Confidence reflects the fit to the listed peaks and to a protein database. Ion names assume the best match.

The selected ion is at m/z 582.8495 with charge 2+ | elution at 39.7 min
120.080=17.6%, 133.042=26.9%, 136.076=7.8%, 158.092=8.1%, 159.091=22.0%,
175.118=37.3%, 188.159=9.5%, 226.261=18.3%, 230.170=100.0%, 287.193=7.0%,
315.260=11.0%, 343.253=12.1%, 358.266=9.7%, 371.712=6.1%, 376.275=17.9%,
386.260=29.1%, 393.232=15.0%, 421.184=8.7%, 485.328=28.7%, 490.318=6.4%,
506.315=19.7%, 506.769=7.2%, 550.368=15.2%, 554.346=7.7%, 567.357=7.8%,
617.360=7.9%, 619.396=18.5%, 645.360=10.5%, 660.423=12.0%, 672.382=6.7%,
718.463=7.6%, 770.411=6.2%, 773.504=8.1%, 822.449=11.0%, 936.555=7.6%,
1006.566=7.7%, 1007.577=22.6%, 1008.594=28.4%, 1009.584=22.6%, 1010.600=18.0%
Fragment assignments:
- 175.12: y1
- 822.45: y7
- 343.25: b1
- 506.32: b2
- 619.40: b3
- 718.46: b4
- 158.09: y1-NH3
- 315.26: a1
- 136.08: immonium Y
- 230.17: tag ion
Sequence: (tmt)-LYLVSQGR (95%)
PTMs: a TMT 6/10/11-plex tag on the N-terminus
Theoretical neutral mass: 1163.6865 Da
Precursor mass error: -1.8 ppm
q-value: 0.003
Order taken from the database: S5-G7

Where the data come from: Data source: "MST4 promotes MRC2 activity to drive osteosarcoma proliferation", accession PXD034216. Sample from Homo sapiens. Sample details: strain: SaOS-2; material: osteosarcoma cells; tmt mix: MST4 overexpression and empty vector control, three replicates each. Cleaved with trypsin. Instrument: Orbitrap Fusion (fragmentation by HCD).